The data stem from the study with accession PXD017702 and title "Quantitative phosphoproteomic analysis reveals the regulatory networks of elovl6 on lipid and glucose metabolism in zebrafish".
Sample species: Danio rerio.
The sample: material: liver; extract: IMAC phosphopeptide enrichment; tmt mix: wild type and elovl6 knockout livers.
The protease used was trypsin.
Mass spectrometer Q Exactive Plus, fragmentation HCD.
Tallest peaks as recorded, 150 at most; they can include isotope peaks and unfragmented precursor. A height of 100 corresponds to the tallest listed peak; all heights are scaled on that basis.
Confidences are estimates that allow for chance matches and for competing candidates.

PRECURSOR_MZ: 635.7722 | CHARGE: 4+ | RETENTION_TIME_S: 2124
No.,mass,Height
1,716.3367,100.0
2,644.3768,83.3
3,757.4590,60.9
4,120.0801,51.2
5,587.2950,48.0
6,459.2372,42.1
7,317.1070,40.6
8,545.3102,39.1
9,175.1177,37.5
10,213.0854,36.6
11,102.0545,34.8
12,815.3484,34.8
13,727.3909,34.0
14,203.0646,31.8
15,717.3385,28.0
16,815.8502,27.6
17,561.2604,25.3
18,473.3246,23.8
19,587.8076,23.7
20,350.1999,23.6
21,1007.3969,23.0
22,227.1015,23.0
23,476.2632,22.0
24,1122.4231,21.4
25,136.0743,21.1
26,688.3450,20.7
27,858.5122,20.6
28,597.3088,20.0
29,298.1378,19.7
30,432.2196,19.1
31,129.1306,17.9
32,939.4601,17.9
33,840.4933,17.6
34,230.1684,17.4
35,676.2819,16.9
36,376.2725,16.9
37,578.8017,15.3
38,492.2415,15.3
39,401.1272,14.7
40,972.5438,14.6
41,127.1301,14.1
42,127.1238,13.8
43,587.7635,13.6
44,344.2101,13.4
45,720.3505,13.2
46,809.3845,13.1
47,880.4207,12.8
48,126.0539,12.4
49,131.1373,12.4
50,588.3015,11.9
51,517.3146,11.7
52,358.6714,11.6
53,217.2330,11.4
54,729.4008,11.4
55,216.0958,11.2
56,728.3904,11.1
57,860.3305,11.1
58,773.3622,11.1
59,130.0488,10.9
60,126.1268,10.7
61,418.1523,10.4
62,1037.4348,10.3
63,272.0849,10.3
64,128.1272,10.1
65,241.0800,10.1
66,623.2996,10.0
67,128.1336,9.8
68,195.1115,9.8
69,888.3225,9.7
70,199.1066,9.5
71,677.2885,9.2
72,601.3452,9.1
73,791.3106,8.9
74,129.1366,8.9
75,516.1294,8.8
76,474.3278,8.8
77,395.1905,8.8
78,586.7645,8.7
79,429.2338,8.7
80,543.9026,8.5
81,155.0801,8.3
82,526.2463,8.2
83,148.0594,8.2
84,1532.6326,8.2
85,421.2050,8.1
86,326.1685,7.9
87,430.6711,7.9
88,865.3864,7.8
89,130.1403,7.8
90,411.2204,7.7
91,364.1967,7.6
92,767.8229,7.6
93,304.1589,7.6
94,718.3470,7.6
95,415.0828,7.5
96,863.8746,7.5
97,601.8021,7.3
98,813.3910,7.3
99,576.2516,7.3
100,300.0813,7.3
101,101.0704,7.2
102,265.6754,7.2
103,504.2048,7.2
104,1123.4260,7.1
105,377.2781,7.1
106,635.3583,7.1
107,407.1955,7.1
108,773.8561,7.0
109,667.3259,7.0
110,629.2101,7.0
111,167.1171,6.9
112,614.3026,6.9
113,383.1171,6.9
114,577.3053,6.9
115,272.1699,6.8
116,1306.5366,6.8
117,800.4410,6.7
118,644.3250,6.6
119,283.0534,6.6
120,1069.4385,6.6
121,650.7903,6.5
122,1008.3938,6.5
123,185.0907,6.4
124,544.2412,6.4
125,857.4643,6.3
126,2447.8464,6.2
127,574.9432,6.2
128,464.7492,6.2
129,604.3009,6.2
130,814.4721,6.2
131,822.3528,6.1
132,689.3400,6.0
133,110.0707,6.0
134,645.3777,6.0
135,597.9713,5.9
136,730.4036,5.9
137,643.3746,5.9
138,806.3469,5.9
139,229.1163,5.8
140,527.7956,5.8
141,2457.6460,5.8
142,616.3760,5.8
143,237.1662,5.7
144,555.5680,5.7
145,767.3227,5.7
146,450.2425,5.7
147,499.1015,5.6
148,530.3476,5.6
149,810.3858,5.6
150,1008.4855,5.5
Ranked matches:
#1 [TMT6plex]-NDQEPPPEALDFS[Phospho]DDEQER: 99%
Theoretical neutral mass: 2539.0591 Da
Mass error: +0.2 ppm
Matched intensity: 41%
Bonds covered: 11 of 18
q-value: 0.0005
Organism: Danio rerio
Neutral mass: 2539.060 Da
Residues the ladder does not order: P6-S13
Matched peaks:
- 716.3367: b4
- 120.0801: Imm-F
- 587.2950: b3
- 459.2372: b2
- 175.1177: y1
- 102.0545: Imm-E
- 815.3484: y14-H3PO4^2
- 717.3385: b4 M+1
- 815.8502: y14-H3PO4^2 M+1
- 561.2604: y4
- 1007.3969: y8-H3PO4
- 1122.4231: y9-H3PO4
- 688.3450: a4
- 298.1378: int(PEA)
- 432.2196: y3
- 129.1306: reporter ion
- 230.1684: whole tag
- 676.2819: y5
- 492.2415: int(PPPEA)
- 127.1301: reporter ion
- 127.1238: reporter ion
- 344.2101: b1
- 131.1373: reporter ion
- 588.3015: b3 M+1
- 860.3305: y7-H3PO4
- 126.1268: reporter ion
- 128.1272: reporter ion
- 623.2996: int(PPEALD)
- 128.1336: reporter ion
- 677.2885: y5 M+1
- 791.3106: y6
- 129.1366: reporter ion
- 395.1905: int(PPEA)
- 526.2463: int(PEALD)
- 1532.6326: y13-H3PO4
- 421.2050: int(EPPP)
- 430.6711: y7-H3PO4^2
- 130.1403: reporter ion
- 411.2204: int(PEAL)
- 304.1589: y2
- 718.3470: b4 M+2
- 863.8746: y15-H3PO4^2
- 813.3910: b5
- 101.0704: Imm-Q
- 504.2048: y8-H3PO4^2
- 1123.4260: y9-H3PO4 M+1
- 1306.5366: y11-H3PO4
- 1008.3938: y8-H3PO4 M+1